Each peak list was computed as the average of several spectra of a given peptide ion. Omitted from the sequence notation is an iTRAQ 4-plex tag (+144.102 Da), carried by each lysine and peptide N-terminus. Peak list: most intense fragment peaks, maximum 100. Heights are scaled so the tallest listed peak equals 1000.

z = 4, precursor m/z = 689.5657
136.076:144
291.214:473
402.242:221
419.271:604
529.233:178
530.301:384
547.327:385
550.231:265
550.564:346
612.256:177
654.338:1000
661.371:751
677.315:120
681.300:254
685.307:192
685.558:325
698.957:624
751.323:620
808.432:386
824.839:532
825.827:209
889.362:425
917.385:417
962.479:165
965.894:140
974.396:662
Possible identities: {"DYTNNYFHTSNM(+15.99)QGNFNQQK": 0.90}
PTMs: oxidation on M12 | Theoretical neutral mass: 2754.2336 Da | Intensity explained: 64% | Bonds covered: 8 of 19 | Residues whose order the peaks leave open: D1-N11, Q13-G14
Interpreted peaks:
mz,ion
136.076,imm(Y)
291.214,y1
402.242,y2-NH3
419.271,y2
530.301,y3-NH3
547.327,y3
661.371,y4
685.307,precursor-NH3++++
685.558,precursor-NH3++++ isotope
751.323,b11++
808.432,y5
824.839,b12++
917.385,b14++
962.479,y7-NH3
965.894,b15-NH3++
974.396,b15++

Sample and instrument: Source organism: Plasmodium falciparum. Spectra were acquired by HCD fragmentation.